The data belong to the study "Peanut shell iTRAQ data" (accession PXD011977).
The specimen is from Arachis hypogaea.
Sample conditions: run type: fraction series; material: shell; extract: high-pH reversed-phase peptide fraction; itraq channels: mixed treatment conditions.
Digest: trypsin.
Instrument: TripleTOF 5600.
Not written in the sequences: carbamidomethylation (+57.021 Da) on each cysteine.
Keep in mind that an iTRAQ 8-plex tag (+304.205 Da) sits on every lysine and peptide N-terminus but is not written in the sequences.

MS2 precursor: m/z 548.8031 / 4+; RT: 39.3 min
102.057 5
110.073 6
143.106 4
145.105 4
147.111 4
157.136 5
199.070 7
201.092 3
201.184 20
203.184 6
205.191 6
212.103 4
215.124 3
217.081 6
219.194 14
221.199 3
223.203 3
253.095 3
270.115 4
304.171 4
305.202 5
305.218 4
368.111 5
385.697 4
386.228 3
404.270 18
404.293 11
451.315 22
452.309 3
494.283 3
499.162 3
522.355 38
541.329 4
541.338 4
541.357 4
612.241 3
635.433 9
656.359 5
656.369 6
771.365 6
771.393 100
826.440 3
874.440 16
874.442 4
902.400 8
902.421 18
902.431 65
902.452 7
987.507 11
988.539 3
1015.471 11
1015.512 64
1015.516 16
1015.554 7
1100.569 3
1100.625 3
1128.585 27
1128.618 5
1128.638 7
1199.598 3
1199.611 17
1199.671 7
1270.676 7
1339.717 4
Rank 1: VHDDMLLAASEALAK
Assignment confidence: near certain, 99%
Next best: none
Mods: only the fixed ones
Formula: C82[13C]14H162N24[15N]2O29S
Monoisotopic mass: 2191.2132 Da
Matched intensity: 45%
Precursor neutral mass: 2191.183 Da
Fragment ions:
451.32  y(1)
522.36  y(2)
635.43  y(3)
826.44  y(13)²⁺
541.34  b(2)
656.37  b(3)
771.39  b(4)
902.43  b(5)
1015.52  b(6)
1270.68  b(9)
874.44  a(5)
199.07  internal-SE-H2O
217.08  internal-SE
499.16  internal-HDDM
110.07  H immonium